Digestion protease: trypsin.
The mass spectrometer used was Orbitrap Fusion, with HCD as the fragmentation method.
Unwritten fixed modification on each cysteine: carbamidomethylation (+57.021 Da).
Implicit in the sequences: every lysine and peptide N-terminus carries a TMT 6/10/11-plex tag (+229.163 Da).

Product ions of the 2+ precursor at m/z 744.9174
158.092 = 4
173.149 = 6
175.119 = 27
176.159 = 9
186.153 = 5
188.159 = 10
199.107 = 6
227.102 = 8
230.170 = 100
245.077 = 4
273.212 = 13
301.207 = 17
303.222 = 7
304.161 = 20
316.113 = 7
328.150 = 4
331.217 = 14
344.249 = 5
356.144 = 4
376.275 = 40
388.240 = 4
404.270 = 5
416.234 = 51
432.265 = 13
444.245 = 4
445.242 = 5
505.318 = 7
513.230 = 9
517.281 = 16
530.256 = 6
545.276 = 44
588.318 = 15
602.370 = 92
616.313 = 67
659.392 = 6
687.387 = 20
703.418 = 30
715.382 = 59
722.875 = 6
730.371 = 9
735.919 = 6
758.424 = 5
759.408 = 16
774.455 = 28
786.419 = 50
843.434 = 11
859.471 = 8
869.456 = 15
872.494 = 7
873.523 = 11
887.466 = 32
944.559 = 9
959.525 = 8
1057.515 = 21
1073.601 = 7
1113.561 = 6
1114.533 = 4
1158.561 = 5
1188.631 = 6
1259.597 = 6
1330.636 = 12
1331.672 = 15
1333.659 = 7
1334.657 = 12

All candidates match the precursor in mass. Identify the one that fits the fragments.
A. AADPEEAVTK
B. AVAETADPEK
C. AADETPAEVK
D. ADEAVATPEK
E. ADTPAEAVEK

It's D: ADEAVATPEK.

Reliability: 0.99
Marked peaks: y1 376.275; y2 505.318; y3 602.370; y4 703.418; y5 774.455; y6 873.523; y7 944.559; y8 1073.601; y9 1188.631; b1 301.207; b2 416.234; b3 545.276; b4 616.313; b5 715.382; b6 786.419; b7 887.466; b9 1113.561; b7-H2O 869.456; a1 273.212; a2 388.240; a3 517.281; a4 588.318; a5 687.387; a6 758.424; a7 859.471; parent-H2O(2+) 735.919; int. TP 199.107; int. PE 227.102; int. DE 245.077; int. DEA 316.113; int. TPE 328.150; tag ion 230.170